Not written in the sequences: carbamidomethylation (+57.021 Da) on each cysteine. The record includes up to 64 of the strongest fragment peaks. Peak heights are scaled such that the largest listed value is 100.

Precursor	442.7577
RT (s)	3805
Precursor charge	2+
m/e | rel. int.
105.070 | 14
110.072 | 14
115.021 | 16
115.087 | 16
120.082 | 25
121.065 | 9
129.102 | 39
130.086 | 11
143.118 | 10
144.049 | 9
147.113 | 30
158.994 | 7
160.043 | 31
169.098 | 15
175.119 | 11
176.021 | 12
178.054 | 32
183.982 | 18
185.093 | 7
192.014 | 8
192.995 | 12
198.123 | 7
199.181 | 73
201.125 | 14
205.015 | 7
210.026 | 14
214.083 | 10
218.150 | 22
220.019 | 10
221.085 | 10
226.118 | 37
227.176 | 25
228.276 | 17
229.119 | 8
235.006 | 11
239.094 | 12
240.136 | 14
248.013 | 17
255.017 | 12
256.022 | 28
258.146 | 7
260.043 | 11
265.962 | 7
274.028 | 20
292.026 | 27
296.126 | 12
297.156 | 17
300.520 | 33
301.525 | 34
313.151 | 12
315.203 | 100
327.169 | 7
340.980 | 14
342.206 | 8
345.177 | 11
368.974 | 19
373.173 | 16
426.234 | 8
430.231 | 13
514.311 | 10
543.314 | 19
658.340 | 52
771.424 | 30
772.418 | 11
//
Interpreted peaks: 147.113 (y_1), 218.150 (y_2), 315.203 (y_3), 430.231 (y_4), 543.314 (y_5), 658.340 (y_6), 771.424 (y_7), 227.176 (b_2), 342.206 (b_3), 129.102 (y_1-H2O), 130.086 (y_1-NH3), 201.125 (y_2-NH3), 199.181 (a_2)
Leading candidate: LLDIDPAK
How sure: high
Modifications: none
Molecular formula: C40H69N9O13
Monoisotopic mass: 883.5015 Da
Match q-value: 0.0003

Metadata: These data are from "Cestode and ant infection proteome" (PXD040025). Sample: Temnothorax nylanderi. The digest was prepared with trypsin. Mass spectrometer: Q Exactive HF. Fragmentation method: HCD.